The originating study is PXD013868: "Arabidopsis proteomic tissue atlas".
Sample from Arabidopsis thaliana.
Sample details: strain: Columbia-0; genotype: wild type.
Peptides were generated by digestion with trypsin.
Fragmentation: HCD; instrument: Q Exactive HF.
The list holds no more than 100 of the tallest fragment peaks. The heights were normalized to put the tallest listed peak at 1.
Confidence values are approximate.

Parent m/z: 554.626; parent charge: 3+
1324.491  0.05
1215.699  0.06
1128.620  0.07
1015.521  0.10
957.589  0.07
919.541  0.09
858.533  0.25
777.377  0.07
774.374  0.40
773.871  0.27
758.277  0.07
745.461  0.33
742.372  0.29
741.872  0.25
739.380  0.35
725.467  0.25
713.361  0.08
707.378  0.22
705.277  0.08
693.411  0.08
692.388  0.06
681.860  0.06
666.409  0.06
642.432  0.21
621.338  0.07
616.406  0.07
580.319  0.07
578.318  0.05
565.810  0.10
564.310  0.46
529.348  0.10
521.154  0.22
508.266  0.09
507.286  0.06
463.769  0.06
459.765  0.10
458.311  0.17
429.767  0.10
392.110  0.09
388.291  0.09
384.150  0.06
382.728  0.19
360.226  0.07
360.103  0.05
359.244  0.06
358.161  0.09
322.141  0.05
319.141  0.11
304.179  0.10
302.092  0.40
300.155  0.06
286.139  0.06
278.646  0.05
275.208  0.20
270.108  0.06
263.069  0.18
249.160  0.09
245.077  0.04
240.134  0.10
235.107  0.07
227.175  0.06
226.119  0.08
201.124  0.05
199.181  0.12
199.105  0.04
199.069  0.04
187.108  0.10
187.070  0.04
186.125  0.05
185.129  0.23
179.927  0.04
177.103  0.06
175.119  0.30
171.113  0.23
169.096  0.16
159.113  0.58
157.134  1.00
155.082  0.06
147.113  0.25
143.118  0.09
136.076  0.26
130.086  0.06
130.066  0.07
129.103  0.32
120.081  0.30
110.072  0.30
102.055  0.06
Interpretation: ALDM[Oxidation]EEVIEDIIKK 0.99
Mods: oxidation on M4
Calculated monoisotopic mass: 1660.8593 Da
Cleavages seen: 9 of 13
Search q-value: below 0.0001
Order not shown by the fragments: A1-L2, I8-E9, D10-I11
Fragment assignments:
157.13  a2
739.38  y12^2
129.10  y1-H2O
147.11  y1
858.53  y7
185.13  b2
707.38  y12-CH4SO^2
521.15  int. DM[Oxidation]EE
275.21  y2
429.77  y7^2
388.29  y3
358.16  int. EEV
392.11  int. DM[Oxidation]E
705.28  b6
957.59  y8
616.41  y5
102.06  imm. E
1215.70  y10
130.09  y1-NH3
681.86  y11^2
300.16  b3
Apparently also in the isolation window: LGDDEFGHM[Oxidation]LAGILR (3+, m/z 553.94): b2 171.11, y1 175.12, b3 286.14, y4 458.31, y5 529.35, y6 642.43